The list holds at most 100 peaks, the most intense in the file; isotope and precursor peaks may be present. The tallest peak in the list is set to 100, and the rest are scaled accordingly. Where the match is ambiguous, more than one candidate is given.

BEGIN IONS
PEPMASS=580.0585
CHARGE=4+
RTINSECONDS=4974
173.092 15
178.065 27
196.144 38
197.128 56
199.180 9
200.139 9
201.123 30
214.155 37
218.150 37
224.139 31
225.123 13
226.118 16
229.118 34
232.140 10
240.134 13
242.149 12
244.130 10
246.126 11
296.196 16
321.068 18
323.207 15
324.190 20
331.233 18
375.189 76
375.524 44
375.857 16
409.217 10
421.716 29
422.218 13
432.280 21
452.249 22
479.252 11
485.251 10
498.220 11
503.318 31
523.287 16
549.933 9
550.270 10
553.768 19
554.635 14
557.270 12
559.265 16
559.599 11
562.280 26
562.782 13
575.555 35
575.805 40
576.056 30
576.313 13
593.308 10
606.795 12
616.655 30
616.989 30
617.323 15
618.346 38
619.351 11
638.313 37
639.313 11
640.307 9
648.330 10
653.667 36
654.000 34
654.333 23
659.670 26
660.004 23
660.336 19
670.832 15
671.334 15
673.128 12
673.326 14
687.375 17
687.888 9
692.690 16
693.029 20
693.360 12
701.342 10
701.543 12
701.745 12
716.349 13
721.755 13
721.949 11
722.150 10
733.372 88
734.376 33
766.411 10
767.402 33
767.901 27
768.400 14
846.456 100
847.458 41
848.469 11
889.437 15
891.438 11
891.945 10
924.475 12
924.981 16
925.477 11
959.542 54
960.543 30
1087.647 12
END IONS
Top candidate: QLVEADKC[Carbamidomethyl]GTQKLLDDATLAK [firm]
PTMs: carbamidomethylation on C8
Formula: C98H169N27O35S
Mass error: +2.3 ppm
Backbone bonds with an ion: 13 of 20
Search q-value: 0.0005
Measured neutral mass: 2316.205 Da
Fragment assignments: 218.150 y2, 331.233 y3, 432.280 y4, 503.318 y5, 618.346 y6, 733.372 y7, 846.456 y8, 959.542 y9, 767.402 y14²⁺, 554.635 y15³⁺, 924.475 y17²⁺, 616.655 y17³⁺, 659.670 y18³⁺, 692.690 y19³⁺, 242.149 b2, 200.139 y2-H2O, 201.123 y2-NH3, 716.349 y7-NH3, 224.139 b2-H2O, 225.123 b2-NH3, 323.207 b3-H2O, 324.190 b3-NH3, 452.249 b4-H2O, 523.287 b5-H2O, 638.313 b6-H2O, 766.411 b7-H2O, 670.832 b12-H2O²⁺, 214.155 a2, 575.555 parent-H2O⁴⁺, 575.805 parent-NH3⁴⁺, 173.092 internal AT, 229.118 internal VE, 244.130 internal DK, 576.056 parent-NH3⁴⁺ 13C, 616.989 y17³⁺ 13C, 617.323 y17³⁺ 13C2, 619.351 y6 13C, 639.313 b6-H2O 13C, 660.004 y18³⁺ 13C, 660.336 y18³⁺ 13C2, 671.334 b12-H2O²⁺ 13C, 693.029 y19³⁺ 13C, 693.360 y19³⁺ 13C2, 734.376 y7 13C, 767.901 y14²⁺ 13C, 768.400 y14²⁺ 13C2, 847.458 y8 13C, 848.469 y8 13C2, 924.981 y17²⁺ 13C, 925.477 y17²⁺ 13C2, 960.543 y9 13C

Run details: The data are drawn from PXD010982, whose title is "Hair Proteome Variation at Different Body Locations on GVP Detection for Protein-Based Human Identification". Material from Homo sapiens was analysed. Single hairs solubilised by ultrasonication in DTT/ammonium bicarbonate/sodium dodecanoate, alkylated, detergent removed by ethyl acetate extraction, spin-filter concentrated, trypsin digested; nano-LC C18 107-min gradient, Q Exactive Plus, positive mode, data-dependent top-10 HCD. Sample details: material: hair. Digestion enzyme: trypsin. MS2 fragmentation method: HCD.